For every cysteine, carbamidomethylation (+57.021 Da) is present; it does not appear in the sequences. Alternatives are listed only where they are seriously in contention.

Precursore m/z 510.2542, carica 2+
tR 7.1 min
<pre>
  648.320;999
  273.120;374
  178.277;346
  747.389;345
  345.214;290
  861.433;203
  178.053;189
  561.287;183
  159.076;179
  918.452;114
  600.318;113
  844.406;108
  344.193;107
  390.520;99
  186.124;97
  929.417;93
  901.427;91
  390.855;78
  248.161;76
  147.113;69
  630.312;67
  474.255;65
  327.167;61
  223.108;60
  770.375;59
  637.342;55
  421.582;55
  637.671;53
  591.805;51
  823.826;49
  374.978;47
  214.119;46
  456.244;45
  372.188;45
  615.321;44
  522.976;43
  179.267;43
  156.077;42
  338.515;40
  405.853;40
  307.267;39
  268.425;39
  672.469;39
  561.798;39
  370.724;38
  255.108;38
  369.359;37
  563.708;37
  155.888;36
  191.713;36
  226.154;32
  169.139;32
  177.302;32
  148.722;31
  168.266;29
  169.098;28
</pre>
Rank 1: TGNVSSEPTK
Chance of being right: 0.99
Mods: none
Formula: C41H70N12O18
Mass error: +0.7 ppm
Bond coverage: 9 of 9
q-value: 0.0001
Protein: HMG box transcription factor BBX (BBX, Q8WY36)
Organism: Homo sapiens
What each peak is:
ion	m/z
y1	147.113
y2	248.161
y3	345.214
y4	474.255
y5	561.287
y6	648.320
y7	747.389
y8	861.433
y9	918.452
b2	159.076
b3	273.120
b4	372.188
y4-H2O	456.244
y6-H2O	630.312
y8-NH3	844.406
y9-NH3	901.427
b3-H2O	255.108
a4	344.193
internal-NV-CO	186.124
internal-NV	214.119

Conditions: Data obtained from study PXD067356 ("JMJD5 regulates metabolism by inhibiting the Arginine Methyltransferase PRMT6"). The study covers Homo sapiens and Mus musculus. Experimental condition: genotype: JMJD5 wild type. Digestion protease: trypsin. The instrument in this experiment was Orbitrap Fusion Lumos; ions were fragmented by HCD.